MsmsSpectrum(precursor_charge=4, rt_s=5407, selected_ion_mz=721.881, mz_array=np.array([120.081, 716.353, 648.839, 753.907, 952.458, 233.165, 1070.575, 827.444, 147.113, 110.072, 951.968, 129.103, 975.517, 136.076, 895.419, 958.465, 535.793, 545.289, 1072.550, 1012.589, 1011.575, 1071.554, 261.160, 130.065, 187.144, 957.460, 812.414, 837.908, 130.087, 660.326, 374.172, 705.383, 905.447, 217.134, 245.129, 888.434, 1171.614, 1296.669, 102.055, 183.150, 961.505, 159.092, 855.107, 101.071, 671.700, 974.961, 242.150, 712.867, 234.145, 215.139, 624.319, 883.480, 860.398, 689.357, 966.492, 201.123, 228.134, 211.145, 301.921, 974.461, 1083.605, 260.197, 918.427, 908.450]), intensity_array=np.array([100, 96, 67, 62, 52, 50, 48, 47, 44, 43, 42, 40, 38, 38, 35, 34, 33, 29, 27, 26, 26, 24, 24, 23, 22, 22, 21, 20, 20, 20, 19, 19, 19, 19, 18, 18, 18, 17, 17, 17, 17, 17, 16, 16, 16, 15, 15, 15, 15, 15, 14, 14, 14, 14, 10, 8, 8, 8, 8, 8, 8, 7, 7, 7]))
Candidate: LQNAVYSELNVFPLPSHPSAPPEHLK (prob. 90%)
Mods: none | Formula: C133H202N34O38 | Theoretical neutral mass: 2883.4919 Da | Share of listed intensity explained: 37% | Backbone bonds with an ion: 9 of 25 | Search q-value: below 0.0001 | Observed mass: 2883.495 Da
Fragment assignments: y_1 147.11 | y_2 260.20 | y_9 975.52 | y_12 1296.67 | y_12^2 648.84 | y_13^2 705.38 | y_14^2 753.91 | y_15^2 827.44 | b_2 242.15 | b_6 689.36 | y_1-H2O 129.10 | y_1-NH3 130.09 | Q immonium 101.07 | E immonium 102.06 | H immonium 110.07 | F immonium 120.08 | Y immonium 136.08

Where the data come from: Sample from Mus musculus. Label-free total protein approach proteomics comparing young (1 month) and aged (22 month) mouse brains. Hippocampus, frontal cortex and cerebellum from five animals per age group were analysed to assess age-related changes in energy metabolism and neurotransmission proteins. The peptides result from digestion with trypsin. The mass spectrometer used was Q Exactive HF, with HCD as the fragmentation method.